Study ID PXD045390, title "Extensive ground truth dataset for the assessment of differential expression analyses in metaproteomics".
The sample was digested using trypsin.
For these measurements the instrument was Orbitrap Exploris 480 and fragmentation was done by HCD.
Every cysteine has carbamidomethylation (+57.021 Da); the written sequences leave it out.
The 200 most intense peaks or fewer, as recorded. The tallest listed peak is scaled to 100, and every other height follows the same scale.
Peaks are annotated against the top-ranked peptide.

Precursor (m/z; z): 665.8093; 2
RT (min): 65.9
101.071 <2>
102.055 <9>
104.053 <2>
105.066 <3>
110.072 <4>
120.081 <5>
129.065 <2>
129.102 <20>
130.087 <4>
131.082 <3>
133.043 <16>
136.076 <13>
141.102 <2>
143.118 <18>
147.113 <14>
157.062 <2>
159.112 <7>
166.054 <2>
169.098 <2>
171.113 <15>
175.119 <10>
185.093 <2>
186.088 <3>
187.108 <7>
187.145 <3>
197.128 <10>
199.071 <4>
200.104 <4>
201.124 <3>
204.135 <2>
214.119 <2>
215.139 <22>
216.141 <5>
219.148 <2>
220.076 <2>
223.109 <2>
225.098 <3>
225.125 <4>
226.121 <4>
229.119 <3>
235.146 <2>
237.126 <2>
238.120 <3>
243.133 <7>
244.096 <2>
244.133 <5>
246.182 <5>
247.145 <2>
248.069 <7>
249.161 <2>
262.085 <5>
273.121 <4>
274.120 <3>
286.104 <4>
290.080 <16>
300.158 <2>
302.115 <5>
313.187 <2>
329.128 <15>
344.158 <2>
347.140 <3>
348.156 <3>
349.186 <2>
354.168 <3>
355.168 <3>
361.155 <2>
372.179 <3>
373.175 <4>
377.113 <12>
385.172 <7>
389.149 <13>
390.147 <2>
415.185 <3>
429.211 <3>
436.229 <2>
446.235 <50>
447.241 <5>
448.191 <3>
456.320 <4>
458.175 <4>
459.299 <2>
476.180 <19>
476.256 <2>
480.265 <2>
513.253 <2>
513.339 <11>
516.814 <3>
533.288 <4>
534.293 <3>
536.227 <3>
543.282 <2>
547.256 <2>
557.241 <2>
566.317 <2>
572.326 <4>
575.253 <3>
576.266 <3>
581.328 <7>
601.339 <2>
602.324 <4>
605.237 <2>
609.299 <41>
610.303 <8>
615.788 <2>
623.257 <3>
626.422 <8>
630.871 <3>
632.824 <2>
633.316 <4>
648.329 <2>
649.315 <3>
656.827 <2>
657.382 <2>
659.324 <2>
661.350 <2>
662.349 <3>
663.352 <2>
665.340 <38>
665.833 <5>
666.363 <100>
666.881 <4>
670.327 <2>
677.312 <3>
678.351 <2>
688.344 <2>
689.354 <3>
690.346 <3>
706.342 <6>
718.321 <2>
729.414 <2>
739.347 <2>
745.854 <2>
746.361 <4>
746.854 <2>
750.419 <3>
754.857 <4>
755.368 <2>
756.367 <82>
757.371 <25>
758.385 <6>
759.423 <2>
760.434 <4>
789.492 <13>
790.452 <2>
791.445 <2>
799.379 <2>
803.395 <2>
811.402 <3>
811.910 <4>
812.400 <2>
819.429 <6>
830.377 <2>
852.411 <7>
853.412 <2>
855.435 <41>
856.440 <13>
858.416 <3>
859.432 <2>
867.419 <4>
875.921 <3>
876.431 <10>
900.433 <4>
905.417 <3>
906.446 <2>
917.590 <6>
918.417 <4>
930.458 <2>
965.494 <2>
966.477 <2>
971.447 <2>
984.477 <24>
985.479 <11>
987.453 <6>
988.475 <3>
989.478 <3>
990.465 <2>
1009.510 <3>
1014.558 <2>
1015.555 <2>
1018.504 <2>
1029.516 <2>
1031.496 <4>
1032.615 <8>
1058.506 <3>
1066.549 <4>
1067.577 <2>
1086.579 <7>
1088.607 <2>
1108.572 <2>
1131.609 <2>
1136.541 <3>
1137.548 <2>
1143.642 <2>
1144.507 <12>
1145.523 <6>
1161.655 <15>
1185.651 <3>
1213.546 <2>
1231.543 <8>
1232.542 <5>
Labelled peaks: 175.119 (y1), 349.186 (y3), 446.235 (y4), 609.299 (y5), 756.367 (y6), 855.435 (y7), 984.477 (y8), 1144.507 (y9), 1231.543 (y10), 187.108 (b2), 347.140 (b3), 476.180 (b4), 575.253 (b5), 429.211 (y4-NH3), 739.347 (y6-NH3), 169.098 (b2-H2O), 329.128 (b3-H2O), 458.175 (b4-H2O), 557.241 (b5-H2O), 159.112 (a2), 547.256 (a5), 185.093 (internal PS), 201.124 (internal EV-CO), 219.148 (internal VF-CO), 220.076 (internal SC-CO), 229.119 (internal EV), 247.145 (internal VF), 248.069 (internal SC), 262.085 (internal CE-CO), 290.080 (internal CE), 348.156 (internal YPS), 377.113 (internal SCE), 389.149 (internal CEV), 102.055 (imm E), 120.081 (imm F), 133.043 (imm C(cam)), 136.076 (imm Y), 447.241 (y4 isotope), 610.303 (y5 isotope), 757.371 (y6 isotope), 856.440 (y7 isotope), 985.479 (y8 isotope), 1232.542 (y10 isotope)
Best hit: VSCEVFYPSSR (99%)
PTMs: only the fixed ones
Chemical formula: C58H87N15O19S
Theoretical neutral mass: 1329.6023 Da
Mass error: +1.3 ppm
Share of listed intensity explained: 42%
Cleavages seen: 9 of 10
Stretches of unproven order: none
Another precursor seems to contribute: AVEDKYIGPLVK, 2+, precursor 666.38. Ions: 147.113 (y1), 171.113 (b2), 246.182 (y2), 300.158 (b3), 415.185 (b4), 456.320 (y4), 513.339 (y5), 626.422 (y6), 706.342 (b6), 819.429 (b7), 1086.579 (b10), 1161.655 (y10), 1185.651 (b11)